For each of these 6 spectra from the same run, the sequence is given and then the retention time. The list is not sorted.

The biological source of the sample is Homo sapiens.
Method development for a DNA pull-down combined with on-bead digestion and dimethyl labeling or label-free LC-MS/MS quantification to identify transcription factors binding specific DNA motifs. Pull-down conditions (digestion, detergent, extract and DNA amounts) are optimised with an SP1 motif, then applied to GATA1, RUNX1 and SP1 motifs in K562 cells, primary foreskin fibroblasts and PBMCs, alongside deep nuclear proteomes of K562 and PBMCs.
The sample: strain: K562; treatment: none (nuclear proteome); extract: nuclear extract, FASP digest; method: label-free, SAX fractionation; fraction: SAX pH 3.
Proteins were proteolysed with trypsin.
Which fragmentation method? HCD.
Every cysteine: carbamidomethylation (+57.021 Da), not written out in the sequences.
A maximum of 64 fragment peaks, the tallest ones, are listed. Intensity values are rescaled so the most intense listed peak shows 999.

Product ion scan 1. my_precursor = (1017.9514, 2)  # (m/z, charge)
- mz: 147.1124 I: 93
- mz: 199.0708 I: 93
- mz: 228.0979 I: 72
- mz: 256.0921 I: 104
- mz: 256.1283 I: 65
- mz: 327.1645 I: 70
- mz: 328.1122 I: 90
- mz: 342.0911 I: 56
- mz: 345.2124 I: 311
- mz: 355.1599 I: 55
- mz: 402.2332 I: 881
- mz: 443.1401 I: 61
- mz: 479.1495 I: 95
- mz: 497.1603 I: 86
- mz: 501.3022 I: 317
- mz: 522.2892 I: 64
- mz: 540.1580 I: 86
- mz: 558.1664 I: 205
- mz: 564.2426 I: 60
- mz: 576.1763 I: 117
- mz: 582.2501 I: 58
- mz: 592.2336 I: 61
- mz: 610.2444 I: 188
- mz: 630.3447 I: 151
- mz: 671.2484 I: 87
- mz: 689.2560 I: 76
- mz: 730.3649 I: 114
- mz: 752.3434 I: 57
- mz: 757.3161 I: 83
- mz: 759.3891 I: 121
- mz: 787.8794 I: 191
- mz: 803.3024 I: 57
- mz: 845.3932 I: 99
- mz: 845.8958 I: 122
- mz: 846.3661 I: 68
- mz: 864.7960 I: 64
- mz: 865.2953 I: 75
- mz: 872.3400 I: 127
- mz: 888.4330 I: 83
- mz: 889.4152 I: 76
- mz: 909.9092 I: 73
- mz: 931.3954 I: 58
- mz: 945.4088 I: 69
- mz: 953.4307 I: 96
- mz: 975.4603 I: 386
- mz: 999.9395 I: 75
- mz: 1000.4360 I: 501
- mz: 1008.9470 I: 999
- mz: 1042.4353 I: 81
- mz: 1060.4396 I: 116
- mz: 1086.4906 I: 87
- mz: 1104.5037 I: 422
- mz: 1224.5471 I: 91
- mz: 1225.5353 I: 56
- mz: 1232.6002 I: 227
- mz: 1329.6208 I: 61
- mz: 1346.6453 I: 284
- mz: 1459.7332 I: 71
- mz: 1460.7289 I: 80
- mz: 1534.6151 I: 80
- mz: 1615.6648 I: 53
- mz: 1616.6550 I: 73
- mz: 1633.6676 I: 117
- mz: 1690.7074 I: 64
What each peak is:
147.1124 → y1
345.2124 → y3
402.2332 → y4
501.3022 → y5
630.3447 → y6
759.3891 → y7
888.4330 → y8
975.4603 → y9
1104.5037 → y10
1232.6002 → y11
1346.6453 → y12
1459.7332 → y13
730.3649 → y13^2+
787.8794 → y14^2+
845.3932 → y15^2+
909.9092 → y16^2+
953.4307 → y17^2+
576.1763 → b5
689.2560 → b6
803.3024 → b7
931.3954 → b8
1060.4396 → b9
1534.6151 → b13
1633.6676 → b14
1690.7074 → b15
1086.4906 → y10-18
1329.6208 → y12-17
199.0708 → b2-18
328.1122 → b3-18
443.1401 → b4-18
558.1664 → b5-18
671.2484 → b6-18
1042.4353 → b9-18
1615.6648 → b14-18
1616.6550 → b14-17
1008.9470 → precursor-18^2+
256.1283 → int(GPT)
845.8958 → y15^2+ iso1
1460.7289 → y13 iso1
Peptide call: ESEDDLNKESEEEVGPTK (confidence 99%)
Recorded at 22.0 min

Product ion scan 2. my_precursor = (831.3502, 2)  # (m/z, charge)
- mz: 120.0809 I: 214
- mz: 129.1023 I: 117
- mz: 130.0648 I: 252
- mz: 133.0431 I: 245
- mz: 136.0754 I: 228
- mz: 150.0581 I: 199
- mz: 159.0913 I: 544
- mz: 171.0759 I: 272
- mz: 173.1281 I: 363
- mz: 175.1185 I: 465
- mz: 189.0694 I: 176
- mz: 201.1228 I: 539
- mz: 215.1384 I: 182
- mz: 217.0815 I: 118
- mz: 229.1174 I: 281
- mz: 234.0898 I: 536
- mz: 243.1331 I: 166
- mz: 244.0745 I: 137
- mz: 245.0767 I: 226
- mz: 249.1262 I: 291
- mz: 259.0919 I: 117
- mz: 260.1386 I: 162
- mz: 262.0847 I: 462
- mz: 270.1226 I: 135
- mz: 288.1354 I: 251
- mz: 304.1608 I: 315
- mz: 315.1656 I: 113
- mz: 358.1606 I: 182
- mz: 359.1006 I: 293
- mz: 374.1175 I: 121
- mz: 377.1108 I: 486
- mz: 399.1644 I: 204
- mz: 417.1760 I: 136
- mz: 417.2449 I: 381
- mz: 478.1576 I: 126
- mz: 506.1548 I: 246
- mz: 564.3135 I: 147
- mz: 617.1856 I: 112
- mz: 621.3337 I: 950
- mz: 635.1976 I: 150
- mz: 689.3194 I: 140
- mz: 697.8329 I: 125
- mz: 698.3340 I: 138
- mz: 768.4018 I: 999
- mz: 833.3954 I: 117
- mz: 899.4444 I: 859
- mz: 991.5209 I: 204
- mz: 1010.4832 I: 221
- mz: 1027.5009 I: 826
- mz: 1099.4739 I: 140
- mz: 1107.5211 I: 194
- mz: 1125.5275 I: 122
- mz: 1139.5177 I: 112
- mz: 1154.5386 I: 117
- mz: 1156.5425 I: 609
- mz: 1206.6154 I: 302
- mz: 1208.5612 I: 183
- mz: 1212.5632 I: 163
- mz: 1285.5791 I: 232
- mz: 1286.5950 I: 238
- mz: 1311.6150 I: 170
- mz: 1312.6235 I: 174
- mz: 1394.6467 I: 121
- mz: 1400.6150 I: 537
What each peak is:
175.1185 → y1
304.1608 → y2
417.2449 → y3
564.3135 → y4
621.3337 → y5
768.4018 → y6
899.4444 → y7
1027.5009 → y8
1156.5425 → y9
1285.5791 → y10
1400.6150 → y11
262.0847 → b2
377.1108 → b3
506.1548 → b4
635.1976 → b5
1010.4832 → y8-17
1139.5177 → y9-17
244.0745 → b2-18
359.1006 → b3-18
617.1856 → b5-18
133.0431 → a1
234.0898 → a2
478.1576 → a4
215.1384 → int(IE-28)
217.0815 → int(TD)
243.1331 → int(IE)
245.0767 → int(DE)
259.0919 → int(EE)
374.1175 → int(DEE)
120.0809 → imm F
Peptide call: CTDEEQMFGFIER (confidence 99%)
Recorded at 118.6 min

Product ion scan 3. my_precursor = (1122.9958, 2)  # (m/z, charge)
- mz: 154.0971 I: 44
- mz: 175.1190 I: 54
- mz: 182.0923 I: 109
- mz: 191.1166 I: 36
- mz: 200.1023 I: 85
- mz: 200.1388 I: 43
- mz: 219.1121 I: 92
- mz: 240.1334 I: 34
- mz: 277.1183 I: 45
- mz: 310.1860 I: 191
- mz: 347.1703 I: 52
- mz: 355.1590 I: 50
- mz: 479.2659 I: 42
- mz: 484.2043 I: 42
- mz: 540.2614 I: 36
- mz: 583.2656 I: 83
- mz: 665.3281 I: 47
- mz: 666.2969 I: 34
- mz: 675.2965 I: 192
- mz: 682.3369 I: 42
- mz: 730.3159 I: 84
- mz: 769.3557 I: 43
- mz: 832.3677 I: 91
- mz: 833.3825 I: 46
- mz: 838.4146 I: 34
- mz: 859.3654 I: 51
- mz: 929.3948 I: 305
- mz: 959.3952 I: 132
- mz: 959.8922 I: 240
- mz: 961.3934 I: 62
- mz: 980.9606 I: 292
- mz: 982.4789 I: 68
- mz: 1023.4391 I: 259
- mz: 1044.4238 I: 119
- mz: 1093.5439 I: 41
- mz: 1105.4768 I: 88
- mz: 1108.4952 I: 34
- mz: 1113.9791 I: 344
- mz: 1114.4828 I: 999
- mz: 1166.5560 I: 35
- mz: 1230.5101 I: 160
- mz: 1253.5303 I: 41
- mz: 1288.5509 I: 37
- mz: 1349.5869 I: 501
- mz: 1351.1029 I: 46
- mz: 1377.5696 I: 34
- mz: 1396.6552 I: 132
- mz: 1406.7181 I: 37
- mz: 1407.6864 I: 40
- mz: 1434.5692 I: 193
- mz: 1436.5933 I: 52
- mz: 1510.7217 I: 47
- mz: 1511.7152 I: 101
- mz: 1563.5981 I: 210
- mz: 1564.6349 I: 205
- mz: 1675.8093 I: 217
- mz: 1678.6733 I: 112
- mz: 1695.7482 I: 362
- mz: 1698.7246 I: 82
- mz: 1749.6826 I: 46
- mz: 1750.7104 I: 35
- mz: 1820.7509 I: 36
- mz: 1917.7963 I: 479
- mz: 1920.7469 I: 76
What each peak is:
175.1190 → y1
583.2656 → y4
682.3369 → y5
769.3557 → y6
929.3948 → y7
1044.4238 → y8
1230.5101 → y9
1377.5696 → y10
1434.5692 → y11
1678.6733 → y13
1749.6826 → y14
1820.7509 → y15
1917.7963 → y16
959.3952 → y16^2+
1023.4391 → y17^2+
200.1023 → b2
182.0923 → b2-18
310.1860 → b3-18
479.2659 → b5-17
665.3281 → b7-17
1113.9791 → precursor-18^2+
1114.4828 → precursor-17^2+
200.1388 → int(AK)
240.1334 → int(PAA)
355.1590 → int(PAAD)
484.2043 → int(PAADE)
959.8922 → y16^2+ iso1
Peptide call: QAKPAADEGFWDCSVCTFR (confidence 99%)
Recorded at 88.6 min

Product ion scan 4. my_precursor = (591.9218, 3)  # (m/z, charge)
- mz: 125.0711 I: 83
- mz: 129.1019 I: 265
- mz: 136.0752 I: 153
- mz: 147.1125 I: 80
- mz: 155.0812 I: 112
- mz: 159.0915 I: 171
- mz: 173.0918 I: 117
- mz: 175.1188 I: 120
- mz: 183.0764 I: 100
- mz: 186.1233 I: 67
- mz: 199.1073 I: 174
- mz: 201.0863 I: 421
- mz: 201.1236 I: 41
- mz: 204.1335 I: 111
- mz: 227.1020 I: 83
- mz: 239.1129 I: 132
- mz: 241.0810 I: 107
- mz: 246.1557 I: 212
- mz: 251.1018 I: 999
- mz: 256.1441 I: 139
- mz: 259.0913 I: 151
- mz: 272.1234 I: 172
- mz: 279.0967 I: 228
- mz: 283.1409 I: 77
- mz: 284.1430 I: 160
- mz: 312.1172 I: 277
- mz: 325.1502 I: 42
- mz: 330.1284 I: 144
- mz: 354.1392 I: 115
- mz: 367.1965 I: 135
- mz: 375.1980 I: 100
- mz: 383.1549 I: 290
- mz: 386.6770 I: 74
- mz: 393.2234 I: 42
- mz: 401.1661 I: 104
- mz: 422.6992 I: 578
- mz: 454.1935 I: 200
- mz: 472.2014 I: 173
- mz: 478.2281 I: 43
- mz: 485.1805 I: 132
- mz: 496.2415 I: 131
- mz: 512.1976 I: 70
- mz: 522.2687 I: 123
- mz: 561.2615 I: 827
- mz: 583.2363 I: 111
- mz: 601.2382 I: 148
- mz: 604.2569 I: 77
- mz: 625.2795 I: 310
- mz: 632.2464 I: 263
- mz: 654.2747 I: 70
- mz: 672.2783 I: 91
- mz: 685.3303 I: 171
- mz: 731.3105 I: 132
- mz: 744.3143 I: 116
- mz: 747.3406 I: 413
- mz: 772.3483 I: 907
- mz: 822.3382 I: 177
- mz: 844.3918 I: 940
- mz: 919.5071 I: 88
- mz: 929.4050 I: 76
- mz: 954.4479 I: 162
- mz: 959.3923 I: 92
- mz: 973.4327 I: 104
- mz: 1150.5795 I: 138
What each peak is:
175.1188 → y1
246.1557 → y2
375.1980 → y3
561.2615 → y5
747.3406 → y6
844.3918 → y7
422.6992 → y7^2+
973.4327 → y8
201.0863 → b2
330.1284 → b3
401.1661 → b4
472.2014 → b5
601.2382 → b6
672.2783 → b7
183.0764 → b2-18
312.1172 → b3-18
383.1549 → b4-18
454.1935 → b5-18
583.2363 → b6-18
654.2747 → b7-18
173.0918 → a2
199.1073 → int(EP-28)
227.1020 → int(EP)
241.0810 → int(EE-18)
259.0913 → int(EE)
272.1234 → int(AEA)
159.0915 → imm W
Peptide call: EAEAAEAEEPWGEEAR (confidence 99%)
Recorded at 42.2 min

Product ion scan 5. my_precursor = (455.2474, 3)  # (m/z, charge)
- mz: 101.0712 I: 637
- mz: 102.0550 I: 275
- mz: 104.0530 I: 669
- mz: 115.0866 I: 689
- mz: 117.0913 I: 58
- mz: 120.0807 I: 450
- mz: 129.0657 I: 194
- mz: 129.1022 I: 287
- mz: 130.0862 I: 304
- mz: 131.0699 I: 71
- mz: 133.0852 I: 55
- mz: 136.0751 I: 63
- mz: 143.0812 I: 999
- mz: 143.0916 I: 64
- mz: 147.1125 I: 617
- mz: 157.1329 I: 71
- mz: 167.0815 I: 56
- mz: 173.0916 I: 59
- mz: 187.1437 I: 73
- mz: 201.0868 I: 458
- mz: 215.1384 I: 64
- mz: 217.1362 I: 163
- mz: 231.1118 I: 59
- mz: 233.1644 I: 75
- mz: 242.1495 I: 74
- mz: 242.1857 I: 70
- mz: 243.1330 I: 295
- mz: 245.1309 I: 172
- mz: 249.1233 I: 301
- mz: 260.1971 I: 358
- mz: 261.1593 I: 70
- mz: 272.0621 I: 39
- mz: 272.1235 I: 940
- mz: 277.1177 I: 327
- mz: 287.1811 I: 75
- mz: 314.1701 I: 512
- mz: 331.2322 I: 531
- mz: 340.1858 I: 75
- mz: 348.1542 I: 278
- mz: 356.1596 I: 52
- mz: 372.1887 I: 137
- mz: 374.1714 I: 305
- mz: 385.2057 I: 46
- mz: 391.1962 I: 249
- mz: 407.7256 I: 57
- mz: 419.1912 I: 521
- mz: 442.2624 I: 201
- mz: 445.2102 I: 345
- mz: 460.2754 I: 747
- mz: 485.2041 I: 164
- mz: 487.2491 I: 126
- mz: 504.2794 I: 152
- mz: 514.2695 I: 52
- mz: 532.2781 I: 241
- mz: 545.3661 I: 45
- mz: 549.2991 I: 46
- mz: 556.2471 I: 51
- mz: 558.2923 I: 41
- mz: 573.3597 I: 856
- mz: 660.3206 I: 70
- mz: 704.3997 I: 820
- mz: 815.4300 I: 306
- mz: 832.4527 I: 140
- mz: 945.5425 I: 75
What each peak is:
147.1125 → y1
260.1971 → y2
331.2322 → y3
460.2754 → y4
573.3597 → y5
287.1811 → y5^2+
704.3997 → y6
832.4527 → y7
945.5425 → y8
143.0812 → b2
272.1235 → b3
419.1912 → b4
532.2781 → b5
129.1022 → y1-18
130.0862 → y1-17
242.1857 → y2-18
442.2624 → y4-18
815.4300 → y7-17
407.7256 → y7-18^2+
514.2695 → b5-18
115.0866 → a2
391.1962 → a4
504.2794 → a5
173.0916 → int(AE-28)
201.0868 → int(AE)
215.1384 → int(LE-28)
217.1362 → int(ML-28)
233.1644 → int(FL-28)
242.1495 → int(LQ)
243.1330 → int(LE)
245.1309 → int(ML)
249.1233 → int(EF-28)
261.1593 → int(FL)
277.1177 → int(EF)
314.1701 → int(LEA)
348.1542 → int(AEF)
374.1714 → int(MLE)
445.2102 → int(MLEA)
101.0712 → imm Q
102.0550 → imm E
104.0530 → imm M
120.0807 → imm F
Peptide call: AAEFLQMLEAIK (confidence 99%)
Recorded at 196.8 min

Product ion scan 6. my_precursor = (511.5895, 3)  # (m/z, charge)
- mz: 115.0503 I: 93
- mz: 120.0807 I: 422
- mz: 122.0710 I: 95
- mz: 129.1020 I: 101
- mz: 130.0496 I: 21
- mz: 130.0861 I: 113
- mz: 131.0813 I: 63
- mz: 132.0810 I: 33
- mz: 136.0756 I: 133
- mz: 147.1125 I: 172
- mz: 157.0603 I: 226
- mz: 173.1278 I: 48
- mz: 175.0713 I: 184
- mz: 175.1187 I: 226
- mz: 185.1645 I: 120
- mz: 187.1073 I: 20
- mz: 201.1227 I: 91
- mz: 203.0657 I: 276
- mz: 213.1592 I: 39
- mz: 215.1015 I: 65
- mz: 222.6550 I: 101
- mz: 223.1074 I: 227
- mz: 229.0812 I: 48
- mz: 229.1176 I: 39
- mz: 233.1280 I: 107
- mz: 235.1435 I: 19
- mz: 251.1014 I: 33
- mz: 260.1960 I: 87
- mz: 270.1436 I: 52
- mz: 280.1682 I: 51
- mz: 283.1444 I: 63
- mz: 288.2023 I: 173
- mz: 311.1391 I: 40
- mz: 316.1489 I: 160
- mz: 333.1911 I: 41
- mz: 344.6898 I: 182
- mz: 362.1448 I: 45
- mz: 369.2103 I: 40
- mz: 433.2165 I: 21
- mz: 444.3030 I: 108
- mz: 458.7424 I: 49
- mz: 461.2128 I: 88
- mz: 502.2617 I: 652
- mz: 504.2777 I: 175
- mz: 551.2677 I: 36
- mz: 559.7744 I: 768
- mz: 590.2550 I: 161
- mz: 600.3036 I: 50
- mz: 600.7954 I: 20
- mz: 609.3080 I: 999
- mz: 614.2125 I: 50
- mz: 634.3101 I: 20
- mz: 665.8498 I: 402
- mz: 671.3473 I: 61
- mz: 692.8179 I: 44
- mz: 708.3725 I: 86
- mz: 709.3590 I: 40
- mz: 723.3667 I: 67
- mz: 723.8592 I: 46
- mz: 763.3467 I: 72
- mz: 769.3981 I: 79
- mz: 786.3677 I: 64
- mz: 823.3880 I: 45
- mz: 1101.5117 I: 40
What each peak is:
175.1187 → y1
288.2023 → y2
444.3030 → y3
222.6550 → y3^2+
280.1682 → y4^2+
344.6898 → y5^2+
458.7424 → y7^2+
502.2617 → y8^2+
559.7744 → y9^2+
609.3080 → y10^2+
665.8498 → y11^2+
723.3667 → y12^2+
203.0657 → b2
316.1489 → b3
671.3473 → y5-17
786.3677 → y6-17
1101.5117 → y9-17
600.3036 → y10-18^2+
600.7954 → y10-17^2+
175.0713 → a2
173.1278 → int(SL-28)
185.1645 → int(IV-28)
187.1073 → int(VD-28)
201.1227 → int(SL)
213.1592 → int(IV)
215.1015 → int(VD)
229.1176 → int(DI)
Peptide call: SDIVDSLDEDRLR (confidence 99%)
Recorded at 65.7 min